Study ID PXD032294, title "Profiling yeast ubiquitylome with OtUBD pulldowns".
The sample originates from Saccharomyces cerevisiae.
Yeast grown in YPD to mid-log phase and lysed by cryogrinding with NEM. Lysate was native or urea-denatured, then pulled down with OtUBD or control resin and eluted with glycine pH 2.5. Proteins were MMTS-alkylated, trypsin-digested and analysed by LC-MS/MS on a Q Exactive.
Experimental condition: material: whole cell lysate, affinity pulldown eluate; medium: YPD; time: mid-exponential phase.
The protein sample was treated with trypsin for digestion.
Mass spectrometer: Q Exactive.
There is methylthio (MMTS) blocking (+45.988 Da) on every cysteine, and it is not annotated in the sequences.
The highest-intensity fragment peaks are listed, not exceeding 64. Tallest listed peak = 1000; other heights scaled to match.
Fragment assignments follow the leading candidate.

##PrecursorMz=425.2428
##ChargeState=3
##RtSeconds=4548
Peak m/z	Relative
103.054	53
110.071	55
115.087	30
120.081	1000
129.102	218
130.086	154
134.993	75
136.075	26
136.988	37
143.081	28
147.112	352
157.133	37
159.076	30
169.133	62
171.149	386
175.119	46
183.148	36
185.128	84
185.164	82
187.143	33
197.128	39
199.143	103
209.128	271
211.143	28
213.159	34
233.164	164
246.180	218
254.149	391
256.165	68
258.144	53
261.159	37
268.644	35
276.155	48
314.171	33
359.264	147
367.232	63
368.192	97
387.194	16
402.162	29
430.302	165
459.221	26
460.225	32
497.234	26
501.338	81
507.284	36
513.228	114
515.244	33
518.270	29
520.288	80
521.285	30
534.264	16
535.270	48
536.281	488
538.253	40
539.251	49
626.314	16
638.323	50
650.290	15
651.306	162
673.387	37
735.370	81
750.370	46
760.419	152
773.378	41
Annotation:
ion	m/z
immonium F	120.081
y1-H2O	129.102
y1-NH3	130.086
y1	147.112
a2	233.164
b2	261.159
y9^2	507.284
Putative peptide: FLNDPSIILNK - 0.60; alternatively something else - 0.40
Measured neutral mass: 1272.707 Da